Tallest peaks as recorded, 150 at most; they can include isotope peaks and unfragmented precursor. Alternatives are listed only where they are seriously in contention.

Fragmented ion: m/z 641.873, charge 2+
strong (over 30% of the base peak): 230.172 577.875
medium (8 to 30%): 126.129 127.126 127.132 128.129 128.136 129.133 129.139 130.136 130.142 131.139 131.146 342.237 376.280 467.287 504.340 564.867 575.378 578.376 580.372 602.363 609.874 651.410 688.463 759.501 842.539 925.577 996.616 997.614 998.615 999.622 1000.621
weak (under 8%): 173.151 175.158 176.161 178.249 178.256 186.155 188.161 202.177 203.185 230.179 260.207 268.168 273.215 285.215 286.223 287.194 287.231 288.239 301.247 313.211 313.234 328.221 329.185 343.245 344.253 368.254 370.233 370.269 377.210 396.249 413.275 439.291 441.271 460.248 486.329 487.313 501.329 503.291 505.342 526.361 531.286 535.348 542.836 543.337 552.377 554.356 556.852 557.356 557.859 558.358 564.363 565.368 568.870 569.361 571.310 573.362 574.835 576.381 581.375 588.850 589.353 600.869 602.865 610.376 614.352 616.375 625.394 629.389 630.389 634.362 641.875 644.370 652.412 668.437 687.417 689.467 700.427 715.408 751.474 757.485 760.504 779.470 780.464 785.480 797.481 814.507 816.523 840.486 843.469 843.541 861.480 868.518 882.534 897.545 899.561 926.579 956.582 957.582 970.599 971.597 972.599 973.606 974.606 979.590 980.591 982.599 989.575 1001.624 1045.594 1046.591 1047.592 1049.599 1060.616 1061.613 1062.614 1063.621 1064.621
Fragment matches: tag reporter at 126.129, tag reporter at 127.126, tag reporter at 127.132, tag reporter at 128.129, tag reporter at 128.136, tag reporter at 129.133, tag reporter at 129.139, tag reporter at 130.136, tag reporter at 130.142, tag reporter at 131.139, tag reporter at 131.146, whole tag at 230.172, y1 at 376.280, b1 at 377.210, b2-CH4SO at 460.248, y2-H2O at 486.329, y2-NH3 at 487.313, y2 at 504.340, y2 isotope at 505.342, b3-CH4SO at 531.286, y3 at 575.378, y3 isotope at 576.381, parent-CH4SO^2+ at 609.874, parent-CH4SO^2+ isotope at 610.376, parent^2+ at 641.875, b4-CH4SO at 644.370, y4 at 688.463, y4 isotope at 689.467, b5-CH4SO at 715.408, y5 at 759.501, y5 isotope at 760.504, y6-CH4SO at 842.539, b6-CH4SO at 843.469, y6-CH4SO isotope at 843.541
Match: (+229.16)-M(+15.99)M(+15.99)ALAQK(+229.16) 0.90
Modified residues: a TMT 6/10/11-plex tag on the N-terminus, oxidation on M1, oxidation on M2 and a TMT 6/10/11-plex tag on K7
Calculated mass: 1281.7191 Da
Explained intensity: 43%
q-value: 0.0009
Source protein: Methyltransferase type 12 (Dhaf_2081, B8FRY0)
Organism: Desulfitobacterium hafniense
Observed mass: 1281.731 Da
Residues the ladder does not order: none

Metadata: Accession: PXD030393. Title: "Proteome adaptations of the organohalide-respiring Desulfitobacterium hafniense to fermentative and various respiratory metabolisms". The origin of the sample is Desulfitobacterium hafniense DCB-2. Experimental condition: strain: DCB-2; material: cells; extract: OFF-Gel peptide fraction; fraction: 12. The enzyme used for digestion was trypsin. Recorded with HCD fragmentation (instrument: Orbitrap Fusion Lumos).